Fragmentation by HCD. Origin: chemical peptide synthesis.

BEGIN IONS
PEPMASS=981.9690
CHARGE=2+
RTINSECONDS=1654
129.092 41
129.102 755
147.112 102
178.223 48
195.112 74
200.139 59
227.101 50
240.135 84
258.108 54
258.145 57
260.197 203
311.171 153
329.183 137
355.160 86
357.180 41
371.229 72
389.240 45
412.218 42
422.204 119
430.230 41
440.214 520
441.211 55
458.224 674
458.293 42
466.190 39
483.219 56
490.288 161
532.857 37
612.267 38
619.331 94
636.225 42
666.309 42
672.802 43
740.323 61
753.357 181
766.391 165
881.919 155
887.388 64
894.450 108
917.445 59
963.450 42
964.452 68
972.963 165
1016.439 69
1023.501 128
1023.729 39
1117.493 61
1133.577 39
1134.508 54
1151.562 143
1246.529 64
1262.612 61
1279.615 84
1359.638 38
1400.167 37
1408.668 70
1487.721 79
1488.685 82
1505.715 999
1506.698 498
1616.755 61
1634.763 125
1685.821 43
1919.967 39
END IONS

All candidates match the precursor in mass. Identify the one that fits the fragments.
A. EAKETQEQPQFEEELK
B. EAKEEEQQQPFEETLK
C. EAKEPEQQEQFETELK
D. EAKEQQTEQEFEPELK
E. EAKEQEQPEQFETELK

Option C. Compare the matched b and y ions: 10 for A, 13 for B, 19 for C, 10 for D and 16 for E.

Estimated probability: 0.99
Peak annotations: [(1505.715, "y12"), (129.102, "y1-18"), (458.224, "b4"), (440.214, "b4-18"), (260.197, "y2"), (753.357, "y12(2+)"), (972.963, "parent-18(2+)"), (766.391, "y6"), (490.288, "y4"), (881.919, "y14(2+)"), (311.171, "b3-18"), (1151.562, "y9"), (329.183, "b3"), (1023.501, "y8"), (1634.763, "y13"), (894.450, "y7"), (147.112, "y1"), (619.331, "y5"), (355.160, "internal PEQ"), (240.135, "internal KE-18"), (1279.615, "y10"), (1488.685, "y12-17"), (1487.721, "y12-18"), (371.229, "y3-18"), (1408.668, "y11"), (1616.755, "y13-18"), (740.323, "internal PEQQEQ"), (200.139, "internal AK"), (917.445, "y15(2+)"), (258.145, "internal KE"), (483.219, "internal PEQQ"), (258.108, "internal EQ"), (227.101, "internal EP"), (389.240, "y3"), (672.802, "b11(2+)"), (666.309, "b6-18"), (430.230, "a4")]